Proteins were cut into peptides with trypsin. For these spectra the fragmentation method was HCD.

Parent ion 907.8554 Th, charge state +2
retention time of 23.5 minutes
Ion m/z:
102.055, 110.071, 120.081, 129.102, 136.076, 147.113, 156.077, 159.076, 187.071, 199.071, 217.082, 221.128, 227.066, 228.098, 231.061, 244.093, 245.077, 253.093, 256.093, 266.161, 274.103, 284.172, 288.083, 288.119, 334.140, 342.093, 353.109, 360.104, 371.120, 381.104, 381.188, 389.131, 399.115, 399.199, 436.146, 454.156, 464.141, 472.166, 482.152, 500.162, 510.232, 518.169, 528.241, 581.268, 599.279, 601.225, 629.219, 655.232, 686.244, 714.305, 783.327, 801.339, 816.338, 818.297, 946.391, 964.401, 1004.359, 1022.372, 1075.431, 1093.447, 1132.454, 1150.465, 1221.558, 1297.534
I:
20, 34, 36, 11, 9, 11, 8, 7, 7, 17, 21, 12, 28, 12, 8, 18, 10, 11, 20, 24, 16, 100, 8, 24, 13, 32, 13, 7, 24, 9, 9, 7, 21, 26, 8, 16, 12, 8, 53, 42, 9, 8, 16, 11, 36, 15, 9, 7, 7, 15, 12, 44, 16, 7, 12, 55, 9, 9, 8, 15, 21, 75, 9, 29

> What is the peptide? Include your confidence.
EDDGTFGEYSDAEDHK
How sure: 99%

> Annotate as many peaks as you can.
102.055 a1
110.071 H immonium
120.081 F immonium
129.102 y1-H2O
136.076 Y immonium
147.113 y1
159.076 internal GT
187.071 internal GE
217.082 a2
227.066 b2-H2O
231.061 internal DD
245.077 b2
253.093 internal DH
256.093 internal DGT-H2O
266.161 y2-H2O
274.103 internal DGT
284.172 y2
288.083 internal DDG
334.140 internal FGE
342.093 b3-H2O
360.104 b3
381.188 y3-H2O
389.131 internal DDGT
399.115 b4-H2O
399.199 y3
500.162 b5-H2O
510.232 y4-H2O
518.169 b5
528.241 y4
581.268 y5-H2O
599.279 y5
714.305 y6
783.327 y7-H2O
801.339 y7
946.391 y8-H2O
964.401 y8
1075.431 y9-H2O
1093.447 y9
1132.454 y10-H2O
1150.465 y10
1297.534 y11

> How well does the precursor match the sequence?
The calculated m/z comes out at 907.8530, for an error of +2.6 ppm.

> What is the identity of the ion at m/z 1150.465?
m/z 1150.465 is assigned as y10, that is, the last 10 residues (GEYSDAEDHK), charge 1+.